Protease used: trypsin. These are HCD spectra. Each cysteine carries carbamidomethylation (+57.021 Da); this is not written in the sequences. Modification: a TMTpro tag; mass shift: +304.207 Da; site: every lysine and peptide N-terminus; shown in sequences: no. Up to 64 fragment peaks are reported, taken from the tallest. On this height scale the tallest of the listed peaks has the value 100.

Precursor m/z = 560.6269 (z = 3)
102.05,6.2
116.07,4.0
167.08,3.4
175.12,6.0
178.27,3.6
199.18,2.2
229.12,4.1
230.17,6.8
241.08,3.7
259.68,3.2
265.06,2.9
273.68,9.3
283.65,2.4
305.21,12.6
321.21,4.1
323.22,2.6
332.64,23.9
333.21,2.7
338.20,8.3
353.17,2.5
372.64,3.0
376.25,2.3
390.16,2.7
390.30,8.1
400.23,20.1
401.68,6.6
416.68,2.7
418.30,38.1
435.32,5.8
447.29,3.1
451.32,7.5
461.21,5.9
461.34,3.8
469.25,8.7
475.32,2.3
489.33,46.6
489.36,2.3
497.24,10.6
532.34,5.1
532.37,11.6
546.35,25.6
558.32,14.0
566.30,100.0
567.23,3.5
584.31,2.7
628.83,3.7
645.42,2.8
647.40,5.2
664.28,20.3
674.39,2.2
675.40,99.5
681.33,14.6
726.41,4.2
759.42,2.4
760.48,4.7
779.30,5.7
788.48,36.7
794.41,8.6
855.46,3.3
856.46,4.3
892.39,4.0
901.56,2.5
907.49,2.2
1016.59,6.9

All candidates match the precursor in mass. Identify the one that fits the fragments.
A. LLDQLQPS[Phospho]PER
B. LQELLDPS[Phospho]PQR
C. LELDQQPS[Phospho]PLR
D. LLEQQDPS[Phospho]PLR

Option B. Tally of matched b and y ions: 2 for A, 14 for B, 2 for C and 4 for D.

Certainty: near certain
What each peak is: Imm-E at 102.05; y1 at 175.12; int(LD) at 229.12; int(PS[Phospho]) at 265.06; y5-98^2 at 283.65; cleaved tag at 305.21; y5^2 at 332.64; y6^2 at 390.16; a1 at 390.30; y3 at 400.23; b1 at 418.30; y4-98 at 469.25; b2 at 546.35; y5-98 at 566.30; y4 at 567.23; a3 at 647.40; y5 at 664.28; b3 at 675.40; y6-98 at 681.33; a4 at 760.48; y6 at 779.30; b4 at 788.48; y7-98 at 794.41; y7 at 892.39; b5 at 901.56; y8-98 at 907.49; b6 at 1016.59